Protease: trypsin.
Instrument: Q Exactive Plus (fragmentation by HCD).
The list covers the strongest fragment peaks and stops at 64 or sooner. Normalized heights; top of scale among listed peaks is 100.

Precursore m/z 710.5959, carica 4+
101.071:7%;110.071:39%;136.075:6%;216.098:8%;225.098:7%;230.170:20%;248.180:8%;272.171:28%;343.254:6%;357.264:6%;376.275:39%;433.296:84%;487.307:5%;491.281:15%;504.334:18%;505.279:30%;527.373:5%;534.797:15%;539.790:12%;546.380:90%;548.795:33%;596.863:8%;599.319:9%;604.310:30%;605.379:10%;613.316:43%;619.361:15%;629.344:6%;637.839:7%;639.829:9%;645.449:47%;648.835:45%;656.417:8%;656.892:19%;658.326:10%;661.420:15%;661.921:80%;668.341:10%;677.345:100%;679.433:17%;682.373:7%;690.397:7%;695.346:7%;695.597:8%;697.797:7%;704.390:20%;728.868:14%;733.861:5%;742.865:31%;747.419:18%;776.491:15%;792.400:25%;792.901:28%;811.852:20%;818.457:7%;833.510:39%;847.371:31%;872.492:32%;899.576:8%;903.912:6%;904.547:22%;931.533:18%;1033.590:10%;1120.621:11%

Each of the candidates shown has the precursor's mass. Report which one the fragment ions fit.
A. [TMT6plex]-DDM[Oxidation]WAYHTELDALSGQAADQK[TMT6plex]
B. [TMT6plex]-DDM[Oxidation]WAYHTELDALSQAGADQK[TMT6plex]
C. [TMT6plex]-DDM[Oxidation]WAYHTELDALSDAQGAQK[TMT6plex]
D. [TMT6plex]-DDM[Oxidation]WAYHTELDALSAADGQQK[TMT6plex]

[TMT6plex]-DDM[Oxidation]WAYHTELDALSQAGADQK[TMT6plex], labeled B. The b and y ions that match come to 8 for A, 10 for B, 6 for C and 6 for D.

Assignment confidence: 0.99
Explained peaks: y1+ = 376.275, y2+ = 504.334, y3+ = 619.361, y4+ = 690.397, y5+ = 747.419, y6+ = 818.457, b9++ = 697.797, b11++ = 811.852, b12++ = 847.371, b13++ = 903.912, y2-NH3+ = 487.307, immonium Q = 101.071, immonium H = 110.071, immonium Y = 136.075, whole tag = 230.170
Likely interfering peptide: [TMT6plex]-LALETDHSEAGMVLGK[TMT6plex]/3 at m/z 710.40, with y2+ = 433.296, b3+ = 527.373, y3+ = 546.380, y4+ = 645.449, b4+ = 656.417, y5+ = 776.491, y6+ = 833.510, b6+ = 872.492, y7+ = 904.547, y8+ = 1033.590, y9+ = 1120.621